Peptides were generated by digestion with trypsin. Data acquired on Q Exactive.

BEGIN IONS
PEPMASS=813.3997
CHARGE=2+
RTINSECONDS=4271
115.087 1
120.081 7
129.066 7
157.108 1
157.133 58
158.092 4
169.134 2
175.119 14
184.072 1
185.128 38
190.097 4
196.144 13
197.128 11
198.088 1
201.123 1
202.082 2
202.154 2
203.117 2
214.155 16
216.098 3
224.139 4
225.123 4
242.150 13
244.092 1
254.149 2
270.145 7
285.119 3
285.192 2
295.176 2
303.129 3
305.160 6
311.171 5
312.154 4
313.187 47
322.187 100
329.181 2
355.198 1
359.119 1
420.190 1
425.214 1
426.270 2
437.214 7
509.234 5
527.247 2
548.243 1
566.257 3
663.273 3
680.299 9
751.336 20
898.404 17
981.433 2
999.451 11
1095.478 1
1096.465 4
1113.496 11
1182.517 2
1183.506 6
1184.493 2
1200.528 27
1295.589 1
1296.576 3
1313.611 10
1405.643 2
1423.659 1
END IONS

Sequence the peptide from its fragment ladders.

Since the precursor at m/z 813.3997 has charge 2+, its neutral mass is 1624.785 Da.

Take water plus a proton (19.018) as the start and read the y series from the C-terminus:
y1 175.119: +156.101 = R
y2 322.187: +147.068 = F
y3 437.214: +115.027 = D
y4 566.257: +129.043 = E
y5 680.299: +114.042 = N
y6 751.336: +71.037 = A
y7 898.404: +147.068 = F
y8 999.451: +101.047 = T
y9 1113.496: +114.045 = N
y10 1200.528: +87.032 = S
y11 1313.611: +113.083 = L/I
The last y ion falls 312.18 short of MH+, which corresponds to an unassigned stretch

The b series is read from the N-terminus and starts from a proton (1.007):
b2 185.128: +184.121 = a gap consistent with A + L/I
b3 313.187: +128.059 = Q
b4 426.270: +113.083 = L/I

Sequence with mass gaps: {184.121}QLSNTFANEDFR. Read L as L or I.

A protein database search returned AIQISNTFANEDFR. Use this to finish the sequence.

AI weighs 184.121, for the gap of 184.121.
Calculated mass 1624.785 Da; observed 1624.785 Da.

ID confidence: 0.99
Identified fragments: F immonium at 120.081; y1-H2O at 157.108; a2 at 157.133; y1-NH3 at 158.092; y1 at 175.119; internal SN-H2O at 184.072; b2 at 185.128; internal NT-H2O at 198.088; internal IS at 201.123; internal SN at 202.082; internal IQ-CO at 214.155; internal NT at 216.098; internal IQ at 242.150; internal NE at 244.092; internal SNT-H2O at 285.119; a3 at 285.192; b3-H2O at 295.176; internal SNT at 303.129; y2-NH3 at 305.160; internal QIS-H2O at 311.171; b3 at 313.187; y2 at 322.187; internal QIS at 329.181; internal NED at 359.119; y3-NH3 at 420.190; b4 at 426.270; y3 at 437.214; y4-H2O at 548.243; y4 at 566.257; y5-NH3 at 663.273; y5 at 680.299; y6 at 751.336; y7 at 898.404; y8-H2O at 981.433; y8 at 999.451; y9-H2O at 1095.478; y9-NH3 at 1096.465; y9 at 1113.496; y10-H2O at 1182.517; y10-NH3 at 1183.506; y10 at 1200.528; y11-H2O at 1295.589; y11-NH3 at 1296.576; y11 at 1313.611; y12-H2O at 1423.659